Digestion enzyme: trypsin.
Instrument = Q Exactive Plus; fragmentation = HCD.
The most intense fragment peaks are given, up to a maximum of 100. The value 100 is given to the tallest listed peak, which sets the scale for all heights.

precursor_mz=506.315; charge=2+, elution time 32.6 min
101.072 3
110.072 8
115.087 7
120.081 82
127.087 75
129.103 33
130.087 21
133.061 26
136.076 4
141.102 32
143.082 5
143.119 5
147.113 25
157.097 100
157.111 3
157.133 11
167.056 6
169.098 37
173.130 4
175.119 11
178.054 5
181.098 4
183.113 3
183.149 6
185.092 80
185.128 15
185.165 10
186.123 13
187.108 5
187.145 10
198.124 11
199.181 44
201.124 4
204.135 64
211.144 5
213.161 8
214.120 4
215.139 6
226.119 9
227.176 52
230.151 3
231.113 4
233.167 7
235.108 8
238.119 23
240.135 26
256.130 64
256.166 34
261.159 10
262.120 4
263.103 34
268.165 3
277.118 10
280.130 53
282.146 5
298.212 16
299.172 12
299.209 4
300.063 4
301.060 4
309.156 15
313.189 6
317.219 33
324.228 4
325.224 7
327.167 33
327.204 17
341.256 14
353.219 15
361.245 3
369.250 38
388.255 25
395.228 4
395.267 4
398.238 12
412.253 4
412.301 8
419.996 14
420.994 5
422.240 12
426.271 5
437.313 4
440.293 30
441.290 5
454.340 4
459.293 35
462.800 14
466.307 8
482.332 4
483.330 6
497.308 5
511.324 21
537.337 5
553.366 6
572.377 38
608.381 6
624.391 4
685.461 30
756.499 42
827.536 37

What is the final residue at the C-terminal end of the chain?
Lysine [K].

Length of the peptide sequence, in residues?
It has 11 residues.

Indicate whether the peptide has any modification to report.
No, none to report.

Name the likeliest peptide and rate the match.
SPAALLAAIGK (0.99)

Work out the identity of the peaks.
157.10: a2, 185.09: b2, 204.14: y2, 256.13: b3, 756.50: y8, 572.38: y6, 369.25: internal-AALL, 827.54: y9, 459.29: y5, 256.17: internal-AAL, 327.17: b4, 129.10: y1-H2O, 317.22: y3, 685.46: y7, 240.14: internal-PAA, 388.26: y4, 147.11: y1, 238.12: b3-H2O, 130.09: y1-NH3, 298.21: internal-ALL, 309.16: b4-H2O, 353.22: internal-PAAL, 462.80: y10++, 186.12: y2-H2O, 299.17: a4, 422.24: b5-H2O, 466.31: internal-PAALL, 313.19: internal-AAIG, 187.11: y2-NH3, 497.31: prec-H2O++, 537.34: internal-PAALLA, 299.21: y3-H2O, 230.15: y5++

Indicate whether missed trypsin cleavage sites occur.
None.